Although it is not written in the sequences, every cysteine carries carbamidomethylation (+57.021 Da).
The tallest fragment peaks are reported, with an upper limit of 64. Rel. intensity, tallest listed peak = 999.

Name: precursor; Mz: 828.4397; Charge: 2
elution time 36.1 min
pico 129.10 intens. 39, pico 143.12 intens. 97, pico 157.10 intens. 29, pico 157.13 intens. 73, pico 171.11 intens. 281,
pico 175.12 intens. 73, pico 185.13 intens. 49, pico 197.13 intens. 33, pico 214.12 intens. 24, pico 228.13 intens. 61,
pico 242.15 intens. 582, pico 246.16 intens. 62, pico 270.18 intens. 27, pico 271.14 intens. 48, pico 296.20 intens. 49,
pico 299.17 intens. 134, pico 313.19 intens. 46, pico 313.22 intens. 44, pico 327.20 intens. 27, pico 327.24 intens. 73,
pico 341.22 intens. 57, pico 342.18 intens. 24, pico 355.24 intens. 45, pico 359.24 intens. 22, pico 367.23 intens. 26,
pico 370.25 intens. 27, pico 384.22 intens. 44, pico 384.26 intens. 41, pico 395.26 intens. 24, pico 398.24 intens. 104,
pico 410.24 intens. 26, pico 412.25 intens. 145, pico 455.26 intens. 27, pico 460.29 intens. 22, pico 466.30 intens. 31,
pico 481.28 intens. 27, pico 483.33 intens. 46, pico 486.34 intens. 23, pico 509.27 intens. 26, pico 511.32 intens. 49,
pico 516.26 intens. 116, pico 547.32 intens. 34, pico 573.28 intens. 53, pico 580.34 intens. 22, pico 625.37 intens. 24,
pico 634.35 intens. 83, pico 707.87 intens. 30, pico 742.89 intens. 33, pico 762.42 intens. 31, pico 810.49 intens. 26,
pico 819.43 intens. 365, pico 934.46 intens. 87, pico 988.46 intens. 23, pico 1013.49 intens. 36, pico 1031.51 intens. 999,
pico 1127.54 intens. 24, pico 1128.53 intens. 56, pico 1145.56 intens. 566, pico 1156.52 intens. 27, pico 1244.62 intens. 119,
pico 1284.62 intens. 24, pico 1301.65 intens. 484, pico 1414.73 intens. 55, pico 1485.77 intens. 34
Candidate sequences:
#1 AVAIGVNPDGQSSTIAR	99%
Elemental formula: C69H118N22O25 | Monoisotopic mass: 1654.8638 Da | Error: +0.6 ppm | Explained intensity: 85% | Cleavages seen: 15 of 16 | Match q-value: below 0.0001 | Species: Frankia alni
Ions assigned: y10 (1031.51), b3 (242.15), y11 (1145.56), y13 (1301.65), y8 (819.43), b2 (171.11), b5 (412.25), y12 (1244.62), y10^2+ (516.26), a2 (143.12), y9 (934.46), y6 (634.35), y1 (175.12), int. AI-CO (157.13), a4 (327.24), y2 (246.16), int. VAIG (341.22), y11-NH3 (1128.53), y14 (1414.73), y11^2+ (573.28), b6 (511.32), int. AI (185.13), int. GVN (271.14), a6 (483.33), b4 (355.24), int. IGVN (384.22), a5 (384.26), int. GV-CO (129.10), y10-H2O (1013.49), y5 (547.32), y15 (1485.77), y7 (762.42), y14^2+ (707.87), int. GV (157.10), int. IGV (270.18), y11-H2O (1127.54), int. VN (214.12), b7 (625.37), y13-NH3 (1284.62), y3 (359.24), y4 (460.29)

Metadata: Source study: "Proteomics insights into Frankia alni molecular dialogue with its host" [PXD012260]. Species sampled: Frankia alni ACN14a. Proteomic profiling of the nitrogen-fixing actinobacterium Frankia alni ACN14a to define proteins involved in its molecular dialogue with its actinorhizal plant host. Proteolysis: trypsin. The peptides were measured on Q Exactive.